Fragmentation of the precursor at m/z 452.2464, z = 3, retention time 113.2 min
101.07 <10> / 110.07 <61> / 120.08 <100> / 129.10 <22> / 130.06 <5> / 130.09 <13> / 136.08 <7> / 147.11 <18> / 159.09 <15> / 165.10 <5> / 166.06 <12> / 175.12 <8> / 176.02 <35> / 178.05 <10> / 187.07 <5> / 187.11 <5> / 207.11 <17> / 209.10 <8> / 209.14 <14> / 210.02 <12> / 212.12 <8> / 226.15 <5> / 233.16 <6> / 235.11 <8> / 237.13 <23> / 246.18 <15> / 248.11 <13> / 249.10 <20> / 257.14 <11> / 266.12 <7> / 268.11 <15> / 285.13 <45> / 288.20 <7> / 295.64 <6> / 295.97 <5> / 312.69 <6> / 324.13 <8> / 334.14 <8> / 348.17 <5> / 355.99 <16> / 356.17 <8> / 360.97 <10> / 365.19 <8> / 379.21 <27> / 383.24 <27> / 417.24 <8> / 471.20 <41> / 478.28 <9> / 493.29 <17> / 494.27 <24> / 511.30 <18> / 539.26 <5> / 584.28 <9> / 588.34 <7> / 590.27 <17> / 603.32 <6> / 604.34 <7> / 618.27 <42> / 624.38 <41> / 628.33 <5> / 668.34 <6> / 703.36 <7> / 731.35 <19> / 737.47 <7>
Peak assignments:
* 147.11 = y1
* 246.18 = y2
* 383.24 = y3
* 511.30 = y4
* 624.38 = y5
* 312.69 = y5 2+
* 737.47 = y6
* 604.34 = y10 2+
* 285.13 = b2
* 356.17 = b3
* 471.20 = b4
* 618.27 = b5
* 731.35 = b6
* 129.10 = y1-H2O
* 130.09 = y1-NH3
* 493.29 = y4-H2O
* 494.27 = y4-NH3
* 257.14 = a2
* 590.27 = a5
* 703.36 = a6
* 187.07 = internal-AD
* 209.10 = internal-HA
* 209.14 = internal-HV-CO
* 237.13 = internal-HV
* 266.12 = internal-QH
* 324.13 = internal-HAD
* 334.14 = internal-ADF
* 365.19 = internal-QHV
* 379.21 = internal-LQH
* 478.28 = internal-LQHV
* 101.07 = immonium Q
* 110.07 = immonium H
* 120.08 = immonium F
Top hit: FHADFLLQHVK (0.99)
PTMs: none
Theoretical neutral mass: 1353.7194 Da
Protein match: Serine hydrolase BPHL (Bphl, Q8R164)
Protein positions: 250-260
Species: Mus musculus
Residues whose order the peaks leave open: none

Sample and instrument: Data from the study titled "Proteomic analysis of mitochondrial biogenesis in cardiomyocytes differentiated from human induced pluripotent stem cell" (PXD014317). Organisms in this study: Homo sapiens and Mus musculus. The sample: material: heart; time: adult (90 days); extract: mitochondria-enriched protein extract. The digesting enzyme was trypsin. The experiment used Q Exactive as its mass spectrometer.